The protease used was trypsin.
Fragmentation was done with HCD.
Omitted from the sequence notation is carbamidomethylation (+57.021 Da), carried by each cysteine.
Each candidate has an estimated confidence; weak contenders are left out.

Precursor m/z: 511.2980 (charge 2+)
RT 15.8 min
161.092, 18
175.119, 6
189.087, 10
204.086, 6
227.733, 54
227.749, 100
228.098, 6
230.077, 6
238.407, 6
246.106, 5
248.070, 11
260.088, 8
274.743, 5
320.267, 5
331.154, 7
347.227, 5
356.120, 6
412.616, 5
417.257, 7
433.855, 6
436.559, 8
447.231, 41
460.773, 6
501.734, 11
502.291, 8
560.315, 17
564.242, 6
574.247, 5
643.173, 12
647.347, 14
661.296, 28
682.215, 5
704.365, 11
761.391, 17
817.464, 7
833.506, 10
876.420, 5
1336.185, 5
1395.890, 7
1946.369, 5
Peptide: TSGTSIKTVK (confidence 90%)
Modified residues: none
Mass error: -0.1 ppm
Explained intensity: 15%
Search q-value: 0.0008
Neutral mass: 1020.581 Da
Order not shown by the fragments: T4-K7, T8-K10
Peak assignments:
a(2)+ 161.092
b(2)+ 189.087
y(8)+ 833.506
precursor-H2O++ 502.291
y(8)++ 417.257
y(9)++ 460.773
b(3)-H2O+ 228.098
y(3)+ 347.227
b(3)+ 246.106
Probably co-isolated: SGDGGSLGSGAR [z=2] - y(1)+ 175.119, b(3)+ 260.088, y(5)+ 447.231, y(6)+ 560.315, b(7)+ 574.247, y(7)+ 647.347, y(8)+ 704.365, y(9)+ 761.391, y(10)+ 876.420